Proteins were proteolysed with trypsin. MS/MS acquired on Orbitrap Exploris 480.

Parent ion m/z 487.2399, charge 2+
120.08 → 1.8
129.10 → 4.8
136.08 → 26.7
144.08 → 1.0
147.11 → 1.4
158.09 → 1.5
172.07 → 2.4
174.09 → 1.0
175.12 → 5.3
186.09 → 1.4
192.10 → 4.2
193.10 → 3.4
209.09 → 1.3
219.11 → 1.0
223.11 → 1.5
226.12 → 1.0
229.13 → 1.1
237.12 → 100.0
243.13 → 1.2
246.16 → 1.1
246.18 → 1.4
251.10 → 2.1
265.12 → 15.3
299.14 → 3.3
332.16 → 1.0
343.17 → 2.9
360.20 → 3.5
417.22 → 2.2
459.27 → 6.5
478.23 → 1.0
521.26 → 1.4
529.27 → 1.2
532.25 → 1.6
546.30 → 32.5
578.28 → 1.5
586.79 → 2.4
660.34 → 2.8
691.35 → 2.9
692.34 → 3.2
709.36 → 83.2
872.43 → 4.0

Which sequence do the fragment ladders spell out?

The precursor has m/z 487.2399 and charge 2+, which gives a neutral mass of 972.465 Da.

Reading from the C-terminal end, the y series starts at water plus a proton (19.018):
y1 175.12: +156.10 = R
y2 246.16: +71.04 = A
y3 360.20: +114.04 = N
y4 459.27: +99.07 = V
y5 546.30: +87.03 = S
y6 709.36: +163.06 = Y
y7 872.43: +163.07 = Y
Taking the last y ion from MH+ leaves 101.04 = T

Match = TYYSVNAR, mass (calc.) = 972.466 Da.

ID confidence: firm, 99%
What each peak is: immonium Y 136.08; y1-NH3 158.09; y1 175.12; int(NA) 186.09; int(YS-CO) 223.11; y2-NH3 229.13; a2 237.12; y2 246.16; int(YS) 251.10; b2 265.12; y3-NH3 343.17; y3 360.20; y4 459.27; y5-NH3 529.27; y5 546.30; y6-H2O 691.35; y6-NH3 692.34; y6 709.36; y7 872.43